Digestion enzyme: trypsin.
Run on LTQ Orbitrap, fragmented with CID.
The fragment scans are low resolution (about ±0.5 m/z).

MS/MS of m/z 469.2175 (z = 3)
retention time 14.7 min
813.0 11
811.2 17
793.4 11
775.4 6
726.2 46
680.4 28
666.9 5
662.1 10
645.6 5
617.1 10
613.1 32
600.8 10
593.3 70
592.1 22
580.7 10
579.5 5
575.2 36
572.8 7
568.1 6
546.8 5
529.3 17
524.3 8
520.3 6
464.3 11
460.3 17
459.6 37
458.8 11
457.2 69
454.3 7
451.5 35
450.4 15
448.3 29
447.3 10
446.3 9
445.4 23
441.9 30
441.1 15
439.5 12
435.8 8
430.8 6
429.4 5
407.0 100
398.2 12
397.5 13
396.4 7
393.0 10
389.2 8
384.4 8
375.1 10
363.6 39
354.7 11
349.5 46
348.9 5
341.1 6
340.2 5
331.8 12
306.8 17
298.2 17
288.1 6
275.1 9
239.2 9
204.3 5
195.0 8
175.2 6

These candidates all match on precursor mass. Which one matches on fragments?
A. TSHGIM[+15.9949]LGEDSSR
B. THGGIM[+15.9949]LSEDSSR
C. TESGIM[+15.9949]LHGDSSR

(B)
b and y ions with a match: 8 for A, 17 for B and 7 for C.

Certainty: very high
Peaks accounted for:
| m/z | ion |
|---|---|
| 175.2 | y1 |
| 349.5 | y3 |
| 464.3 | y4 |
| 593.3 | y5 |
| 680.4 | y6 |
| 793.4 | y7 |
| 397.5 | y7^2 |
| 435.8 | y12^3 |
| 239.2 | b2 |
| 613.1 | b6 |
| 726.2 | b7 |
| 363.6 | b7^2 |
| 407.0 | b8^2 |
| 529.3 | b10^2 |
| 572.8 | b11^2 |
| 447.3 | y4-17 |
| 775.4 | y7-18 |
| 546.8 | y10-18^2 |
| 448.3 | b5-18 |
| 298.2 | b6-18^2 |
| 520.3 | b10-18^2 |